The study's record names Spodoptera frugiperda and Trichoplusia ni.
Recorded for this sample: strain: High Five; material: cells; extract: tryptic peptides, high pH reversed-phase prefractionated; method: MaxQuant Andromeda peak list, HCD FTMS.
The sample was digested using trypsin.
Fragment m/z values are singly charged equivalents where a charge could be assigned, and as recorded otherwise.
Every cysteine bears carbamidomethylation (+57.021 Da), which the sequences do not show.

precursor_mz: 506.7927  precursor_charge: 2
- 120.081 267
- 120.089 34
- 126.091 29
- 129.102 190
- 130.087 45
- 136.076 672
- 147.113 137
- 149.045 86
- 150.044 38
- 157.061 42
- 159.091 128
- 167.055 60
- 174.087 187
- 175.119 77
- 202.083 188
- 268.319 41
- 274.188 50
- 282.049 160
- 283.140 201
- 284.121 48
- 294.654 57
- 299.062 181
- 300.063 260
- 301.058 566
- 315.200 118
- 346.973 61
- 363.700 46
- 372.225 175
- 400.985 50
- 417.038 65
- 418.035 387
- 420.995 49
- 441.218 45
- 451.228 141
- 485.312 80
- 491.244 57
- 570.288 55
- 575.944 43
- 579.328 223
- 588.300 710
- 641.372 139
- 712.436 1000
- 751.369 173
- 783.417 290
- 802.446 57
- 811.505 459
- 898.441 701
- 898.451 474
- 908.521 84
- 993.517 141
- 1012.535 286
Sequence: NSVGGLLGPAK
ID confidence: confident, 99%
Mods: none
Elemental formula: C44H77N13O14
Calculated monoisotopic mass: 1011.5713 Da
Precursor mass error: -0.4 ppm
Bond coverage: 6 of 10
Measured neutral mass: 1011.571 Da
Order taken from the database: N1-S2, G4-L6, P9-A10
Peak annotations: 129.102 [y1-H2O], 130.087 [y1-NH3], 147.113 [y1], 174.087 [a2], 202.083 [b2], 283.140 [b3-H2O], 284.121 [b3-NH3], 315.200 [y3], 372.225 [y4], 485.312 [y5], 712.436 [y8], 811.505 [y9]